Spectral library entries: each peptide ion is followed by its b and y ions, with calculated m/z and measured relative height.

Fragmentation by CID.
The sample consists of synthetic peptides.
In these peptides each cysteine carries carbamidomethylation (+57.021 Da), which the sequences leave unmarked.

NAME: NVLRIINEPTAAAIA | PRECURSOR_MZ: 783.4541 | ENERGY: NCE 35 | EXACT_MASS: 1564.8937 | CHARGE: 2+
412.261 , 1 <b7++>
483.304 , 2 <b4+>
525.309 , 3 <b9++>
596.388 , 2 <b5+>
611.351 , 3 <b11++>
614.351 , 9 <y7+>
646.870 , 19 <b12++>
676.898 , 1 <y13++>
682.388 , 100 <b13++>
709.472 , 7 <b6+>
738.930 , 78 <b14++>
743.393 , 3 <y8+>
823.515 , 4 <b7+>
857.436 , 3 <y9+>
952.557 , 16 <b8+>
1150.658 , 2 <b10+>
1221.695 , 3 <b11+>
1292.732 , 4 <b12+>
1363.769 , 5 <b13+>

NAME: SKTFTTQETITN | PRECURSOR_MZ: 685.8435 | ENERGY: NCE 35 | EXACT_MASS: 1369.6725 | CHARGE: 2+
216.134 , 5 <b2+>
234.108 , 27 <y2+>
317.182 , 3 <b3+>
333.676 , 2 <b6++>
347.193 , 8 <y3+>
397.706 , 2 <b7++>
448.240 , 10 <y4+>
464.250 , 20 <b4+>
512.751 , 5 <b9++>
565.298 , 23 <b5+>
569.293 , 15 <b10++>
577.283 , 20 <y5+>
619.817 , 46 <b11++>
642.328 , 18 <y11++>
666.346 , 16 <b6+>
705.341 , 14 <y6+>
794.404 , 19 <b7+>
806.389 , 22 <y7+>
907.437 , 18 <y8+>
923.447 , 24 <b8+>
1024.495 , 23 <b9+>
1054.505 , 5 <y9+>
1137.579 , 100 <b10+>
1155.553 , 15 <y10+>
1238.626 , 25 <b11+>

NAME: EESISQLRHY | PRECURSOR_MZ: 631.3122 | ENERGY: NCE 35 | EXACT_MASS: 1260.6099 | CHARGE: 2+
182.081 , 1 <y1+>
259.092 , 5 <b2+>
319.140 , 25 <y2+>
346.124 , 5 <b3+>
402.212 , 13 <y6++>
459.209 , 12 <b4+>
472.246 , 2 <b8++>
475.241 , 36 <y3+>
502.270 , 89 <y8++>
540.775 , 100 <b9++>
546.241 , 2 <b5+>
566.791 , 26 <y9++>
588.325 , 36 <y4+>
674.299 , 1 <b6+>
716.384 , 20 <y5+>
787.383 , 3 <b7+>
803.416 , 84 <y6+>
916.500 , 10 <y7+>
943.484 , 36 <b8+>
1003.532 , 22 <y8+>
1080.543 , 7 <b9+>

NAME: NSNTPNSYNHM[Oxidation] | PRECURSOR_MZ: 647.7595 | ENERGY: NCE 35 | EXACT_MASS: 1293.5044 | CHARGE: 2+
202.082 , 8 <b2+>
303.112 , 3 <y2+>
316.125 , 3 <b3+>
417.173 , 36 <b4+>
439.677 , 4 <y7++>
490.201 , 1 <y8++>
547.222 , 14 <y9++>
580.218 , 7 <y4+>
590.738 , 8 <y10++>
628.269 , 6 <b6+>
667.250 , 6 <y5+>
715.301 , 1 <b7+>
878.364 , 100 <b8+>
979.394 , 21 <y8+>
992.407 , 4 <b9+>
1093.437 , 11 <y9+>
1129.466 , 4 <b10+>

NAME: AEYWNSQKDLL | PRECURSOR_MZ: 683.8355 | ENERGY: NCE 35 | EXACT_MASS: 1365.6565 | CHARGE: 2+
201.087 , 2 <b2+>
245.186 , 2 <y2+>
364.150 , 3 <b3+>
488.308 , 5 <y4+>
504.233 , 2 <b8++>
550.230 , 4 <b4+>
561.746 , 43 <b9++>
583.796 , 9 <y9++>
616.366 , 2 <y5+>
618.288 , 100 <b10++>
648.317 , 3 <y10++>
664.273 , 3 <b5+>
703.398 , 6 <y6+>
751.305 , 2 <b6+>
817.441 , 7 <y7+>
879.363 , 4 <b7+>
1003.521 , 5 <y8+>
1007.458 , 4 <b8+>
1122.485 , 27 <b9+>
1166.584 , 3 <y9+>
1235.569 , 7 <b10+>

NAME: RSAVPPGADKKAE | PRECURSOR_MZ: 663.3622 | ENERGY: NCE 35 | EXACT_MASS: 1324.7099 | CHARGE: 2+
244.140 , 2 <b2+>
315.178 , 5 <b3+>
347.193 , 16 <y3+>
414.246 , 65 <b4+>
475.287 , 30 <y4+>
511.299 , 5 <b5+>
554.317 , 94 <b11++>
585.312 , 3 <y12++>
590.314 , 100 <y5+>
608.352 , 4 <b6+>
718.373 , 1 <y7+>
736.410 , 14 <b8+>
815.426 , 4 <y8+>
851.437 , 73 <b9+>
912.479 , 52 <y9+>
979.532 , 46 <b10+>
1011.547 , 2 <y10+>
1082.584 , 1 <y11+>
1169.616 , 1 <y12+>

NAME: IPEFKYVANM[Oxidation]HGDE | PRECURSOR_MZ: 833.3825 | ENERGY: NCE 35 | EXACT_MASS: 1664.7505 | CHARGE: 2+
340.187 , 9 <b3+>
439.245 , 4 <b7++>
444.679 , 4 <y8++>
457.168 , 17 <y4+>
487.255 , 11 <b4+>
590.259 , 11 <y10++>
604.203 , 13 <y5+>
605.302 , 4 <b10++>
615.350 , 28 <b5+>
663.793 , 33 <y11++>
673.832 , 28 <b11++>
702.342 , 13 <b12++>
718.246 , 30 <y6+>
728.314 , 26 <y12++>
759.856 , 76 <b13++>
776.840 , 100 <y13++>
778.413 , 22 <b6+>
789.283 , 87 <y7+>
877.482 , 41 <b7+>
888.352 , 24 <y8+>
948.519 , 22 <b8+>
1051.415 , 57 <y9+>
1062.562 , 11 <b9+>
1179.510 , 20 <y10+>
1209.597 , 9 <b10+>
1326.578 , 17 <y11+>
1455.621 , 7 <y12+>

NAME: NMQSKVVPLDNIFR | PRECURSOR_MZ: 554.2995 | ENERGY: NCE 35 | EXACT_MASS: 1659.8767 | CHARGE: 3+
218.139 , 3 <y3++>
246.091 , 4 <b2+>
322.187 , 5 <y2+>
344.676 , 5 <b6++>
374.149 , 2 <b3+>
394.210 , 19 <b7++>
435.271 , 1 <y3+>
437.743 , 100 <y7++>
442.737 , 5 <b8++>
461.181 , 2 <b4+>
487.277 , 7 <y8++>
499.279 , 6 <b9++>
536.811 , 3 <y9++>
549.314 , 3 <y4+>
589.276 , 3 <b5+>
613.814 , 2 <b11++>
644.375 , 7 <y11++>
664.341 , 8 <y5+>
670.356 , 4 <b12++>
688.345 , 21 <b6+>
708.404 , 35 <y12++>
743.890 , 1 <b13++>
777.425 , 4 <y6+>
787.413 , 37 <b7+>
874.478 , 42 <y7+>

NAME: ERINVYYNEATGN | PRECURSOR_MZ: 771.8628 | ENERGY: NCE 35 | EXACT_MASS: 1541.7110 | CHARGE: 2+
286.151 , 3 <b2+>
291.130 , 17 <y3+>
362.167 , 14 <y4+>
399.235 , 10 <b3+>
469.740 , 7 <b7++>
491.210 , 18 <y5+>
513.278 , 13 <b4+>
526.762 , 13 <b8++>
591.283 , 7 <b9++>
605.253 , 35 <y6+>
612.346 , 100 <b5+>
626.801 , 11 <b10++>
677.325 , 66 <b11++>
705.836 , 77 <b12++>
707.341 , 11 <y12++>
775.410 , 4 <b6+>
931.379 , 76 <y8+>
938.473 , 50 <b7+>
1030.448 , 7 <y9+>
1052.516 , 23 <b8+>
1144.491 , 5 <y10+>
1181.559 , 34 <b9+>
1252.596 , 58 <b10+>
1257.575 , 5 <y11+>
1353.643 , 14 <b11+>
1410.665 , 5 <b12+>

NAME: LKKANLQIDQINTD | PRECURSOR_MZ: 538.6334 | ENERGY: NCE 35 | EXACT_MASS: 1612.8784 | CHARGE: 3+
235.092 , 10 <y2+>
242.186 , 4 <b2+>
334.726 , 1 <b6++>
349.135 , 4 <y3+>
398.756 , 11 <b7++>
441.318 , 2 <b4+>
455.298 , 13 <b8++>
462.219 , 2 <y4+>
512.811 , 11 <b9++>
555.361 , 2 <b5+>
576.840 , 21 <b10++>
590.278 , 2 <y5+>
633.382 , 52 <b11++>
668.445 , 3 <b6+>
686.857 , 7 <y12++>
690.404 , 100 <b12++>
705.305 , 1 <y6+>
740.928 , 60 <b13++>
750.904 , 1 <y13++>
796.504 , 2 <b7+>
1024.615 , 2 <b9+>

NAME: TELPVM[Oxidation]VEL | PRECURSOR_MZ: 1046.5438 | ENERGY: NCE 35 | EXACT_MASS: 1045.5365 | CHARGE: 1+
344.182 , 11 <b3+>
507.248 , 6 <y4+>
540.303 , 2 <b5+>
687.338 , 11 <b6+>
703.370 , 100 <y6+>
786.407 , 49 <b7+>
816.454 , 46 <y7+>
915.449 , 40 <b8+>